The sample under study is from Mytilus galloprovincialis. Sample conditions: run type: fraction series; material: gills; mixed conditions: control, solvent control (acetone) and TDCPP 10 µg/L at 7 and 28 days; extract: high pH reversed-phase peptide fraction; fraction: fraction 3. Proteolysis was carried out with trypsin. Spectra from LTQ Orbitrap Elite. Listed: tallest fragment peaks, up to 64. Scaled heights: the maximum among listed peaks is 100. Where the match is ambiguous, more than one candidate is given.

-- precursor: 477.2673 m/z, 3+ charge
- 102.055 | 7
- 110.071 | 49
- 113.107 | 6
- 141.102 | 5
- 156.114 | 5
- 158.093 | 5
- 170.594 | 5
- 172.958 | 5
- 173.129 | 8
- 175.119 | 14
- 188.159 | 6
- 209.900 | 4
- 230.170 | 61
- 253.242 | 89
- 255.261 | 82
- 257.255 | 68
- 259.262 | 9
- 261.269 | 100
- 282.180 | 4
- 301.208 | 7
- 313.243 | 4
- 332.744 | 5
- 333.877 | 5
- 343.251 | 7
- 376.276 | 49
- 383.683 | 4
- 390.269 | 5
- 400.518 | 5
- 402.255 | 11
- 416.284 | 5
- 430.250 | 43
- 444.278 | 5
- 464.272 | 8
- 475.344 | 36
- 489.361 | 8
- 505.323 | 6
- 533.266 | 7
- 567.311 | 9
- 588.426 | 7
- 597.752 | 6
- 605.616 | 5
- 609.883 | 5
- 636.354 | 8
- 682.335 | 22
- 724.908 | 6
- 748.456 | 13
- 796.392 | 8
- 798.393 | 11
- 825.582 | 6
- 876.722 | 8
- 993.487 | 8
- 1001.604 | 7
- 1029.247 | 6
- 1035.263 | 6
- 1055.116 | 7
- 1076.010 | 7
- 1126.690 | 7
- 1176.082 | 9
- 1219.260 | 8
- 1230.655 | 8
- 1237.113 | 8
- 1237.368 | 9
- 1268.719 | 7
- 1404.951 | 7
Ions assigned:
y1 +K[TMT6plex]	376.276
y2 +V	475.344
y3 +L	588.426
y4 +C[Carbamidomethyl]	748.456
b1 +[TMT6plex]-A	301.208
b2 +E	430.250
b3 +H	567.311
b4 +D	682.335
a2	402.255
Imm-E	102.055
Imm-H	110.071
cleaved tag	230.170
Top hit: [TMT6plex]-AEHDC[Carbamidomethyl]LVK[TMT6plex], 0.99
Mods: a TMT 6/10/11-plex tag on the N-terminus, carbamidomethylation on C5 and a TMT 6/10/11-plex tag on K8
Elemental formula: C56[13C]8H106N14[15N]2O18S
Calculated mass: 1428.7801 Da
Precursor mass error: -0.0 ppm
Share of listed intensity explained: 32%
Bond coverage: 7 of 7
Protein match: Obg-like ATPase 1 (MGAL_10B076908, A0A8B6FBK7)
Neutral mass: 1428.780 Da
Order not fixed by the main ion series: none